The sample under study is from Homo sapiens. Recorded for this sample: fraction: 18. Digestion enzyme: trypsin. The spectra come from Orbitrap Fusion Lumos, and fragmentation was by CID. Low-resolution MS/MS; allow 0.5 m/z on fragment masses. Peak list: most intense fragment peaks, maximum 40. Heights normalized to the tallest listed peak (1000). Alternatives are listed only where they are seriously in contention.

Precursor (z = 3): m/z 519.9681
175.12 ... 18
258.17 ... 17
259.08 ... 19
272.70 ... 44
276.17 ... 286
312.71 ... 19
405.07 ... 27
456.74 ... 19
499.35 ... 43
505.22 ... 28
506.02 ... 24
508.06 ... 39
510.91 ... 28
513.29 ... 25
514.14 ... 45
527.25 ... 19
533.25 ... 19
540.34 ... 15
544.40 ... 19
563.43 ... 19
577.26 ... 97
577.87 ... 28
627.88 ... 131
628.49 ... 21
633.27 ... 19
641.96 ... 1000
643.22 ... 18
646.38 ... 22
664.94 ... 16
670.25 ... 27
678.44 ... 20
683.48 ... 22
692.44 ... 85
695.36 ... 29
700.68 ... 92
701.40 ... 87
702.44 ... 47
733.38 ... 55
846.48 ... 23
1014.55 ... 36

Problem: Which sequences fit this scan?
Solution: (+229.16)-ASRPALSLQETR - firm

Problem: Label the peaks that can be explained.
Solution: b10^2 641.96, y2 276.17, b11^2 692.44, y6 733.38, parent-18^3 514.14, b3^2 272.70, y9^2 508.06, y9 1014.55, b5-17 695.36, b8^2 513.29, y7 846.48, b11-18^2 683.48, y5 646.38, y5-18 628.49, y4 533.25, y1 175.12

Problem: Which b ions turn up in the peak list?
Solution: b3, b8, b10 and b11.